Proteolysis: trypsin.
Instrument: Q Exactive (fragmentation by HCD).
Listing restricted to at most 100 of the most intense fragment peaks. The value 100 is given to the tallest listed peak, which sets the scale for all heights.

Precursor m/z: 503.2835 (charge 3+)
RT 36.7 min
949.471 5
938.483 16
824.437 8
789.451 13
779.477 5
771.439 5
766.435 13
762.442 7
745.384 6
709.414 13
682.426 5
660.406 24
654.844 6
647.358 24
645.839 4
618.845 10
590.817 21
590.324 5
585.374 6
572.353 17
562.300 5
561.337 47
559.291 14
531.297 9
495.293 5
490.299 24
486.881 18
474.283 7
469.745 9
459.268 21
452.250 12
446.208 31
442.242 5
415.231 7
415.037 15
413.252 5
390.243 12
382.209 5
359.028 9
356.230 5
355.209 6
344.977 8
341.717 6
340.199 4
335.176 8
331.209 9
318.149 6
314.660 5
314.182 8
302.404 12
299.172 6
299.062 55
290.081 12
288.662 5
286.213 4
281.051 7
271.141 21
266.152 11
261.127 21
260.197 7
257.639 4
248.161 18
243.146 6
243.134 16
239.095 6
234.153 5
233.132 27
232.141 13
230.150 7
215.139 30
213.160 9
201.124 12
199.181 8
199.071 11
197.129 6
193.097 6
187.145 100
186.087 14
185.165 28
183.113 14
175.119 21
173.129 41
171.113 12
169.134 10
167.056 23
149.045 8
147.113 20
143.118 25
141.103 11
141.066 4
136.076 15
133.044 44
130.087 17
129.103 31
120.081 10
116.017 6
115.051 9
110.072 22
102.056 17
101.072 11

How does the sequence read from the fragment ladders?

Precursor neutral mass is 1506.829 Da (m/z 503.2835, charge state 3+).

y fragments, read from the C-terminus, starting with one water and one proton (19.018):
y1 175.119: +156.101 = R
y2 232.141: +57.022 = G
y3 331.209: +99.068 = V
y4 459.268: +128.059 = Q
y5 572.353: +113.085 = L/I
y6 709.414: +137.061 = H
y7 824.437: +115.023 = D
y8 938.483: +114.046 = N
Going from the last y ion to the whole peptide (MH+): 569.35 = a gap of unknown composition

Together the steps give (569.35 Da)NDHLQVGR, with each open stretch written as its mass. Leu and Ile weigh the same, so both are written L.

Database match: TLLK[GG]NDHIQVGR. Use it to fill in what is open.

TLLK[GG] accounts for the 569.35 gap (calc. 569.354).
Total: 1506.827 Da calculated, 1506.829 Da from the precursor.

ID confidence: 0.99
Ions assigned:
  175.119 y1+
  232.141 y2+
  331.209 y3+
  459.268 y4+
  572.353 y5+
  709.414 y6+
  355.209 y6++
  824.437 y7+
  938.483 y8+
  469.745 y8++
  590.817 y9++
  647.358 y10++
  215.139 b2+
  314.182 y3-NH3+
  442.242 y4-NH3+
  197.129 b2-H2O+
  187.145 a2+
  101.072 imm Q
  110.072 imm H